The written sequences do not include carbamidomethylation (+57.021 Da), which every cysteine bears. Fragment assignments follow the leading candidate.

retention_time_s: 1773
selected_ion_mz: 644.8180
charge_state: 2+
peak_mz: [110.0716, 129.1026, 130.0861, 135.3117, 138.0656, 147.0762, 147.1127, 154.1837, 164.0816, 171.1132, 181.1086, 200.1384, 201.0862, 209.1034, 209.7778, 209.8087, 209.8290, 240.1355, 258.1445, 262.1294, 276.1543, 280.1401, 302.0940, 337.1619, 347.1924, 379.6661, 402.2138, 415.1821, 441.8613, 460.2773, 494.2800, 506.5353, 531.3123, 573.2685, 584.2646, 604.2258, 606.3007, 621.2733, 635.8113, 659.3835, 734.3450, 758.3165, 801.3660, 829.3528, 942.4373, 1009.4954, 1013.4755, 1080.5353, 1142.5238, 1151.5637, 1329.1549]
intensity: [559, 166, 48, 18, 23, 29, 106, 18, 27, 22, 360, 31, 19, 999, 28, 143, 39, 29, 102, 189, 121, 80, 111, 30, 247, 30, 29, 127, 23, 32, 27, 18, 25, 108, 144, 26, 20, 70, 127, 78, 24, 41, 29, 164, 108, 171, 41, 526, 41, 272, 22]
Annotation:
- 147.1127: y1
- 276.1543: y2
- 347.1924: y3
- 460.2773: y4
- 531.3123: y5
- 1009.4954: y10
- 1080.5353: y11
- 1151.5637: y12
- 209.1034: b2
- 280.1401: b3
- 337.1619: b4
- 758.3165: b8
- 379.6661: b8^2
- 829.3528: b9
- 415.1821: b9^2
- 942.4373: b10
- 1013.4755: b11
- 1142.5238: b12
- 129.1026: y1-18
- 130.0861: y1-17
- 258.1445: y2-18
- 262.1294: b3-18
- 181.1086: a2
- 801.3660: a9
- 635.8113: precursor-18^2
- 201.0862: AE internal
- 110.0716: Imm-H
Putative IDs: {"HAAGGSYNAIAEK": "99%"}
Chemical formula: C55H85N17O19; Bond coverage: 9 of 12; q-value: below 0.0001; Protein: 5-methyltetrahydropteroyltriglutamate--homocysteine methyltransferase (BSQ49_02030, A0A3Q8C8Q9); Measured neutral mass: 1287.621 Da; Residues the ladder does not order: G5-N8

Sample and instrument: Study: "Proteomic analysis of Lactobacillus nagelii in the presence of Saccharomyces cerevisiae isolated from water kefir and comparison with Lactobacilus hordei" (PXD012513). Experimental condition: organism: Liquorilactobacillus hordei; strain: TMW 1.1822; material: whole culture cells; treatment: none (single culture); time: 10 hour; medium: water kefir medium. Proteins were cut into peptides with trypsin. Fragmentation was carried out by HCD, with Q Exactive HF as the instrument.